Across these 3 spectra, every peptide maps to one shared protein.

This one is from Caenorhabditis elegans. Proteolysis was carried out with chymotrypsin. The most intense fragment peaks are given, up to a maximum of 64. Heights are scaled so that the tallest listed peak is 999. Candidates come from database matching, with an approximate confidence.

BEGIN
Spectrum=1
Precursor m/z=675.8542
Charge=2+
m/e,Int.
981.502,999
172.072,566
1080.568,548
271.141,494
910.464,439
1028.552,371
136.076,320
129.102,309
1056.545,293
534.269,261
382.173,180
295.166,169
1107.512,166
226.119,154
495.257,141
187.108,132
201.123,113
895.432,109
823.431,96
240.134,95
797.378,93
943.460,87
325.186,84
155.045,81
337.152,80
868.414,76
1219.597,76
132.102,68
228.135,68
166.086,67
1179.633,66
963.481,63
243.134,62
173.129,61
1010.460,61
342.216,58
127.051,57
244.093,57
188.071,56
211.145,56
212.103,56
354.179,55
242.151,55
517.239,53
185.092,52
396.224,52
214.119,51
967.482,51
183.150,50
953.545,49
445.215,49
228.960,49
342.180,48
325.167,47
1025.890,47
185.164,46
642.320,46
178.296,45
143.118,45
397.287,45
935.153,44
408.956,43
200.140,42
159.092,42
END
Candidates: {"GNVVASSRDGIYL": 0.99}
Peak identities: {"132.102": "y1", "136.076": "Y immonium", "155.045": "b2-NH3", "172.072": "b2", "214.119": "internal NV", "271.141": "b3", "295.166": "y2", "823.431": "y7", "910.464": "y8", "943.460": "b10", "963.481": "y9-H2O", "981.502": "y9", "1028.552": "a11", "1056.545": "b11", "1080.568": "y10", "1179.633": "y11", "1219.597": "b12"}

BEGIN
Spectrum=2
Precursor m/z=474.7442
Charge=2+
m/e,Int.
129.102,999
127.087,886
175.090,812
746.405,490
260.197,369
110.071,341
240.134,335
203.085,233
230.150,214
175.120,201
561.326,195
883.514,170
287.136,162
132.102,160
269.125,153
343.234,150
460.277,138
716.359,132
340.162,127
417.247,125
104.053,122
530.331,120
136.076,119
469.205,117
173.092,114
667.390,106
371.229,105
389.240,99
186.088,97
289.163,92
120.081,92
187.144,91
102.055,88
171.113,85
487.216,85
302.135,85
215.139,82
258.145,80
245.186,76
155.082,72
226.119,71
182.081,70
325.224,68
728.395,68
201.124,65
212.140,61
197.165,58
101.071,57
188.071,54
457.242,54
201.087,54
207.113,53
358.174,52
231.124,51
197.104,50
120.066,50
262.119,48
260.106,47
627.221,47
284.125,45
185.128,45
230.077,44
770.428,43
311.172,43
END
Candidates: {"AMGQTAEKL": 0.99}
Peak identities: {"101.071": "Q immonium", "102.055": "E immonium", "104.053": "M immonium", "132.102": "y1", "175.090": "a2", "203.085": "b2", "260.106": "b3", "260.197": "y2", "269.125": "internal GQT-H2O", "284.125": "internal TAE-H2O", "287.136": "internal GQT", "302.135": "internal TAE", "358.174": "internal GQTA", "371.229": "y3-H2O", "389.240": "y3", "460.277": "y4", "561.326": "y5", "728.395": "y7-H2O", "746.405": "y7"}

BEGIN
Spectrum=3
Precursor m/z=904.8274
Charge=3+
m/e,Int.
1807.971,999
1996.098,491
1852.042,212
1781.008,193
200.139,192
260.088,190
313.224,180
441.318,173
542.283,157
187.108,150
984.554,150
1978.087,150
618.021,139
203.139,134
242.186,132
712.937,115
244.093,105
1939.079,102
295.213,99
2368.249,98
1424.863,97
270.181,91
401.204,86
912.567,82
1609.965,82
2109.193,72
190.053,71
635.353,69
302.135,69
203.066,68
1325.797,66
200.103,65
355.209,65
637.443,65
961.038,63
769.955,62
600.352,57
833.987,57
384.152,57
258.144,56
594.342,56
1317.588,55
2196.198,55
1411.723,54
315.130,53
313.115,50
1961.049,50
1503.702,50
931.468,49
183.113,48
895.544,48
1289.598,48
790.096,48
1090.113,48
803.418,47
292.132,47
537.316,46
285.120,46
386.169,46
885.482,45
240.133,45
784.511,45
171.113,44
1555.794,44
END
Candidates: {"AKLKPVFQKDGLVNAGNASGISDGAAAL": 0.99}
Peak identities: {"171.113": "internal GL", "183.113": "b2-NH3", "200.103": "internal GAA", "200.139": "b2", "203.066": "internal SD", "203.139": "y2", "240.133": "internal SGI-H2O", "242.186": "internal KL", "244.093": "internal DGA", "258.144": "internal SGI", "260.088": "internal SDG", "270.181": "internal GLV", "295.213": "b3-H2O", "313.224": "b3", "315.130": "internal DGAA", "441.318": "b4", "600.352": "internal PVFQK", "637.443": "b6", "712.937": "b13 2+", "769.955": "b14 2+", "784.511": "b7", "833.987": "b16 2+", "895.544": "b8-NH3", "912.567": "b8", "961.038": "b19-H2O 2+", "1325.797": "b12", "1424.863": "b13", "1781.008": "b17", "1852.042": "b18", "1939.079": "b19", "1978.087": "b20-H2O", "1996.098": "b20", "2109.193": "b21", "2196.198": "b22", "2368.249": "b24"}

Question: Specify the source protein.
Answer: 3-ketoacyl-CoA thiolase, mitochondrial (acaa-2, O45552).

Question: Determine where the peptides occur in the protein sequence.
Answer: GNVVASSRDGIYL (56-68), AMGQTAEKL (159-167), AKLKPVFQKDGLVNAGNASGISDGAAAL (231-258).

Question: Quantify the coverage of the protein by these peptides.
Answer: 13% (50 of 394 residues).